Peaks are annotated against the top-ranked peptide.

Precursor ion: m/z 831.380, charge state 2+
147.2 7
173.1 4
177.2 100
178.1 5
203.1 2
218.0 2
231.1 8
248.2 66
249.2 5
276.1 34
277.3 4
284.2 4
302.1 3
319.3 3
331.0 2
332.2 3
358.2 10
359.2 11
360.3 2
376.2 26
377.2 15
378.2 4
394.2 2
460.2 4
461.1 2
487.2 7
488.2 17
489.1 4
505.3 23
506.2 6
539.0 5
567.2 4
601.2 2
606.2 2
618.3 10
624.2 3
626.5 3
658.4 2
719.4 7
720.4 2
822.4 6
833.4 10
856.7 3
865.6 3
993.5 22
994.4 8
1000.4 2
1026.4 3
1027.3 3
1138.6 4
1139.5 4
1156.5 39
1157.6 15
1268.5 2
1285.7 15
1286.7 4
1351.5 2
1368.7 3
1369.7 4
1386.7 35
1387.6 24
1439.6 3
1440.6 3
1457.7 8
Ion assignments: no ion series assigned
ID: no reliable match

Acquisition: The origin of the sample is Homo sapiens. Experimental condition: material: purified recombinant Drp1 protein; extract: in-gel trypsin digest. Spectrometer: Orbitrap Fusion. Expect fragment mass errors of up to 0.5 m/z.